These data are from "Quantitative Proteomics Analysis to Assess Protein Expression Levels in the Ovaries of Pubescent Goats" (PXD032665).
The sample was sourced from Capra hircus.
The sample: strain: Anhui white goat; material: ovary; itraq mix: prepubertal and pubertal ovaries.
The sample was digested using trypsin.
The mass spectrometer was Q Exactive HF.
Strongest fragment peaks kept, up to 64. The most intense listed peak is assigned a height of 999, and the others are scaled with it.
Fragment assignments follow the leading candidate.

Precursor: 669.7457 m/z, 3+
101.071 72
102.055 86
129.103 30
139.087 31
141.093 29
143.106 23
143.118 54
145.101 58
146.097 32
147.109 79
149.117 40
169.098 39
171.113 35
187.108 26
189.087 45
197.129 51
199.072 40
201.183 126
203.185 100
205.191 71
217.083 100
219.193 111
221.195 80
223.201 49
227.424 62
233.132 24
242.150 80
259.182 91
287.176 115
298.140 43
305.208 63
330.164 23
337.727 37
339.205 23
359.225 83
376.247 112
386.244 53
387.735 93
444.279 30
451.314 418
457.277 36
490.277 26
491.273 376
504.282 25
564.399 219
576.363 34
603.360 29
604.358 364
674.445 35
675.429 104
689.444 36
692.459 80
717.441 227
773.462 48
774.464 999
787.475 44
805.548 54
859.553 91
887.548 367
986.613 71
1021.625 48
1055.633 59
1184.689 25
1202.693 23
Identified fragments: 451.314 -> y1 +K(itraq8), 564.399 -> y2 +L, 692.459 -> y3 +Q, 805.548 -> y4 +L, 1021.625 -> y6 +SE, 376.247 -> b1 +(itraq8)-A, 491.273 -> b2 +D, 604.358 -> b3 +L, 717.441 -> b4 +L, 774.464 -> b5 +G, 887.548 -> b6 +I, 986.613 -> b7 +V, 1202.693 -> b9 +SE, 674.445 -> y3-H2O, 675.429 -> y3-NH3, 1055.633 -> b8-H2O, 1184.689 -> b9-H2O, 576.363 -> a3, 689.444 -> a4, 859.553 -> a6, 143.118 -> int. LG-CO, 169.098 -> int. VS-H2O, 171.113 -> int. LG, 187.108 -> int. VS, 189.087 -> int. SE-CO, 199.072 -> int. SE-H2O, 217.083 -> int. SE, 242.150 -> int. LQ, 330.164 -> int. SEL, 101.071 -> imm Q, 102.055 -> imm E
Best hit: (itraq8)-ADLLGIVSELQLK(itraq8) 99%
PTMs: an iTRAQ 8-plex tag on the N-terminus and an iTRAQ 8-plex tag on K13 | Observed mass: 2006.215 Da